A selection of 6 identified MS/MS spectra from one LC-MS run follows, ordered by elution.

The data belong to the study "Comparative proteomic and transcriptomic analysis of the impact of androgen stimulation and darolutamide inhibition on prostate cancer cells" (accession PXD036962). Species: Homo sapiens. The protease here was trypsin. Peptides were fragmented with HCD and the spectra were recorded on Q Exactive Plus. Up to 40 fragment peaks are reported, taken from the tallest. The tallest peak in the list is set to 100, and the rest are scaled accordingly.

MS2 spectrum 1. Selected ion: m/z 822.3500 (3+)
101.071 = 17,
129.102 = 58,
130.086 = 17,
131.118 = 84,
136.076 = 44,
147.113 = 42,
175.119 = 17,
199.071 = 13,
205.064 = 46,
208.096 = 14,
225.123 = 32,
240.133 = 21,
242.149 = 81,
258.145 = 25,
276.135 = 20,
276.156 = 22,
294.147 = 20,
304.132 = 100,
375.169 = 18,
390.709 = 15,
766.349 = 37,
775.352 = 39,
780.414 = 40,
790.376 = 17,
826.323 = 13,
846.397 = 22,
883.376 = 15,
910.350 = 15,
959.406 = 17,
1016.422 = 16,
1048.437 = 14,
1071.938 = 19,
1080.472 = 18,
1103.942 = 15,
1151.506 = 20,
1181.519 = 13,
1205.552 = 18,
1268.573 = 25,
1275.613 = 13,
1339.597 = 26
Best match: LQQDSEIM[Oxidation]ESSYKEDQM[Oxidation]DEK, probability 0.90
Modifications: oxidation on M8 and oxidation on M17
Elemental formula: C99H157N25O44S2
Protein: GPI-anchor transamidase (PIGK, Q92643)
Location: 319-338
Marked peaks: 101.071 immonium Q; 129.102 y1-H2O; 130.086 y1-NH3; 136.076 immonium Y; 147.113 y1; 225.123 b2-NH3; 242.149 b2; 258.145 y2-H2O; 276.156 y2; 826.323 y13++; 910.350 y7; 1016.422 y17-CH4SO++; 1048.437 y17++; 1103.942 y18-NH3++

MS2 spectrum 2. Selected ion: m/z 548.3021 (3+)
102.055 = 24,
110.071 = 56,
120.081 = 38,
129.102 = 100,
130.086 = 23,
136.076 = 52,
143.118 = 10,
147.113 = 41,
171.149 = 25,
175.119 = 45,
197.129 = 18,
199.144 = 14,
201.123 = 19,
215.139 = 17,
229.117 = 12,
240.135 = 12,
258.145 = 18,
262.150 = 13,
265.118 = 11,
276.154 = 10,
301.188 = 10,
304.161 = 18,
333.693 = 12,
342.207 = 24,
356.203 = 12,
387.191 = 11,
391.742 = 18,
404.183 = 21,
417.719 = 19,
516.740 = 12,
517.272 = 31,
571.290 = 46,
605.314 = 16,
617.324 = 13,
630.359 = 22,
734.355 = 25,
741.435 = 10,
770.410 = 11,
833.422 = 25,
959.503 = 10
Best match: KEKEPVVVETVEEK, probability 0.99
Modifications: none
Elemental formula: C72H123N17O26
Protein: Large ribosomal subunit protein mL50 (MRPL50, Q8N5N7)
Location: 32-45
Marked peaks: 102.055 immonium E; 129.102 y1-H2O; 130.086 y1-NH3; 147.113 y1; 240.135 b2-H2O; 258.145 b2; 276.154 y2; 356.203 b6++; 387.191 y3-H2O; 605.314 y5; 734.355 y6; 833.422 y7

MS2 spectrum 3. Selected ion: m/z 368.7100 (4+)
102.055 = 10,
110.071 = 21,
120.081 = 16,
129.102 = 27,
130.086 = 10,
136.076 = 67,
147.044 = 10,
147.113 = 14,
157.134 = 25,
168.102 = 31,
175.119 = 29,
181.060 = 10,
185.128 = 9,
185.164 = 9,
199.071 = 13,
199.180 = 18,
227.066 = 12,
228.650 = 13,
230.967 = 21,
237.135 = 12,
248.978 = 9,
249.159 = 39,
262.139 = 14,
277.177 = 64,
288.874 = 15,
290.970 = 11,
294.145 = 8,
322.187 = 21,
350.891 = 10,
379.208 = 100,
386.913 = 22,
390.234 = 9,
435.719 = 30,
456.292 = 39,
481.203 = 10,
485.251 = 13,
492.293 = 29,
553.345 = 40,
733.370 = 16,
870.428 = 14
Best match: IIYIVHDEVKDK, probability 0.99
Modifications: none
Elemental formula: C68H110N16O20
Protein: Proteasome subunit alpha type-3 (PSMA3, P25788)
Location: 197-208
Marked peaks: 102.055 immonium E; 110.071 immonium H; 129.102 y1-H2O; 130.086 y1-NH3; 136.076 immonium Y; 147.113 y1; 199.180 a2; 262.139 y2; 390.234 b3; 435.719 y7++; 481.203 VHDE internal; 485.251 y8++; 733.370 y6; 870.428 y7

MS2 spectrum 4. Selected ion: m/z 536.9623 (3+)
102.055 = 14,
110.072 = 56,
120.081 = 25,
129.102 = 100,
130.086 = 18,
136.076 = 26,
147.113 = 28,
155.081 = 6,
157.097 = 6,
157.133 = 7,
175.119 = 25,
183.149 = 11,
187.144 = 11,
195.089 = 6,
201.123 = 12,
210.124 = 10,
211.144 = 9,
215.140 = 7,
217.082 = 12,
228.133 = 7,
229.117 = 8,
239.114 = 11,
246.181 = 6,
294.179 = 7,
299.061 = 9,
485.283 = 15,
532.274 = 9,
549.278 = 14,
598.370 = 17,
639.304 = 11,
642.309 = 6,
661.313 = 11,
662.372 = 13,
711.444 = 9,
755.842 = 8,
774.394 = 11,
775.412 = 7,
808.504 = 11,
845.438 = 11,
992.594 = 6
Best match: HTWKPSPLIVM[Oxidation]QR, probability 0.90
Modifications: oxidation on M11
Elemental formula: C73H117N21O18S
Protein: Mitochondrial fission regulator 1-like (MTFR1L, Q9H019)
Location: 88-100
Marked peaks: 110.072 immonium H; 175.119 y1; 239.114 b2; 485.283 y4-CH4SO; 549.278 y4; 598.370 y5-CH4SO; 662.372 y5; 808.504 y7-CH4SO; 992.594 y9-CH4SO

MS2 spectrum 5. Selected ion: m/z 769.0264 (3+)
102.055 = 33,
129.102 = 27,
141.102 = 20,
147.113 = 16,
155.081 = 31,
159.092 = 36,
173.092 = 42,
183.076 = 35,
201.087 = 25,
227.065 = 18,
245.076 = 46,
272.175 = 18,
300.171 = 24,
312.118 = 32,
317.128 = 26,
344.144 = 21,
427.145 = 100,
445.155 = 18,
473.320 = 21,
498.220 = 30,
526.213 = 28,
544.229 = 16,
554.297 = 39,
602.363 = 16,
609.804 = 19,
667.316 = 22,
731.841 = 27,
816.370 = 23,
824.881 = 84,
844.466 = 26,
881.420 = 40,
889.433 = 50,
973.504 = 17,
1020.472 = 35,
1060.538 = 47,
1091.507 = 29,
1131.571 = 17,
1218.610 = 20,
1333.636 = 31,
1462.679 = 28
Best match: EAEDVIWEDSASENQEGLRK, probability 0.99
Modifications: none
Elemental formula: C96H149N27O39
Protein: Ribonuclease H2 subunit A (RNASEH2A, O75792)
Location: 248-267
Marked peaks: 102.055 a1; 129.102 y1-H2O; 147.113 y1; 159.092 immonium W; 173.092 a2; 183.076 b2-H2O; 201.087 b2; 227.065 ED-H2O internal; 245.076 ED internal; 272.175 IW-CO internal; 300.171 IW internal; 312.118 b3-H2O; 344.144 EDV internal; 427.145 b4-H2O; 445.155 b4; 473.320 y4; 526.213 b5-H2O; 544.229 b5; 602.363 y5; 609.804 y11++; 667.316 y12++; 731.841 y13++; 816.370 y14-NH3++; 824.881 y14++; 844.466 y7; 881.420 y15++; 973.504 y8; 1060.538 y9; 1131.571 y10; 1218.610 y11; 1333.636 y12; 1462.679 y13

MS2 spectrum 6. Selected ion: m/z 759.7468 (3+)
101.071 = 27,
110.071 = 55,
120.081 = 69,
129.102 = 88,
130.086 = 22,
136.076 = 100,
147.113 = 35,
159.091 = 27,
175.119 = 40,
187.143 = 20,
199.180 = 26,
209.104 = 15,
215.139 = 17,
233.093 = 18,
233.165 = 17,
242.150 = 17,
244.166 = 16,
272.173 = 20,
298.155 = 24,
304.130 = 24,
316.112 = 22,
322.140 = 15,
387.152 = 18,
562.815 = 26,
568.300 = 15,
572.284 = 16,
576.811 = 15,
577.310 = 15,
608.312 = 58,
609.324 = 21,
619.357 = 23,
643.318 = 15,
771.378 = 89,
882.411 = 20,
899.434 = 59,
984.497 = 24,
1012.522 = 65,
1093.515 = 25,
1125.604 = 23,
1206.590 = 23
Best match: YSALHAKPNGLILQYGTAGFR, probability 0.90
Modifications: none
Elemental formula: C105H161N29O28
Protein: Phosphoacetylglucosamine mutase (PGM3, O95394)
Location: 9-29
Marked peaks: 101.071 immonium Q; 110.071 immonium H; 120.081 immonium F; 136.076 immonium Y; 175.119 y1; 209.104 HA internal; 233.093 b2-H2O; 242.150 LQ internal; 304.130 b3-H2O; 322.140 b3; 568.300 b11-NH3++; 572.284 b5; 576.811 b11++; 577.310 b11++ 13C; 608.312 y6; 643.318 b6; 771.378 y7; 882.411 y8-NH3; 899.434 y8; 1012.522 y9; 1125.604 y10